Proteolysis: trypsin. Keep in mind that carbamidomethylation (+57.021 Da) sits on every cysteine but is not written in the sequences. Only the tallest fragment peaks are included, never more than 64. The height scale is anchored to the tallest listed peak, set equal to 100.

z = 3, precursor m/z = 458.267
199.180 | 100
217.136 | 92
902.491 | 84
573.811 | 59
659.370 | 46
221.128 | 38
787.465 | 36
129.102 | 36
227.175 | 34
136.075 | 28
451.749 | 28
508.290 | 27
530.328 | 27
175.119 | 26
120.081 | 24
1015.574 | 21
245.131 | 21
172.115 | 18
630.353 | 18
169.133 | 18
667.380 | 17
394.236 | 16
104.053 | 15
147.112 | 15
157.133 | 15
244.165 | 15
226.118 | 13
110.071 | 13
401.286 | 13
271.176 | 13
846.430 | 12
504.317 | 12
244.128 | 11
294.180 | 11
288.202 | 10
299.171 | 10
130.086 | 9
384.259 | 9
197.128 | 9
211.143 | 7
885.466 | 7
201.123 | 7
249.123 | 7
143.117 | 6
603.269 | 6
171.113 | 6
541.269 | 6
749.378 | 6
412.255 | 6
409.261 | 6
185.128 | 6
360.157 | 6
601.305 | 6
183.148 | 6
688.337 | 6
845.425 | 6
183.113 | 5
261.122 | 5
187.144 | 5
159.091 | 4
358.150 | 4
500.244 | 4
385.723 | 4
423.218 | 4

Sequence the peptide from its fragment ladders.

The neutral mass of the precursor (m/z 458.267, 3+) is 1371.779 Da.

y series, reading in from the C-terminus, initial value water plus a proton (19.018):
y1 175.119: +156.101 = R
y2 288.202: +113.083 = L/I
y3 401.286: +113.084 = L/I
y4 530.328: +129.042 = E
y5 659.370: +129.042 = E
y6 787.465: +128.095 = K
y7 902.491: +115.026 = D
y8 1015.574: +113.083 = L/I
Delta (MH+ - last y): 357.21 = residues not identified by this step

Together the steps give [357.21 Da]LDKEELLR, with each open stretch written as its mass. Read L as L or I.

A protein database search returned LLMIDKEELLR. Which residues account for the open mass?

- LLM: calculated 357.209, observed 357.21
Calculated mass 1371.780 Da; observed 1371.779 Da.

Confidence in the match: 99%
Fragment matches:
- 175.119: y1
- 288.202: y2
- 401.286: y3
- 530.328: y4
- 659.370: y5
- 787.465: y6
- 394.236: y6++
- 902.491: y7
- 451.749: y7++
- 1015.574: y8
- 508.290: y8++
- 573.811: y9++
- 630.353: y10++
- 227.175: b2
- 271.176: y2-NH3
- 384.259: y3-NH3
- 385.723: y6-NH3++
- 885.466: y7-NH3
- 199.180: a2
- 217.136: int. LM-CO
- 244.128: int. DK
- 245.131: int. LM
- 360.157: int. MID
- 104.053: immonium M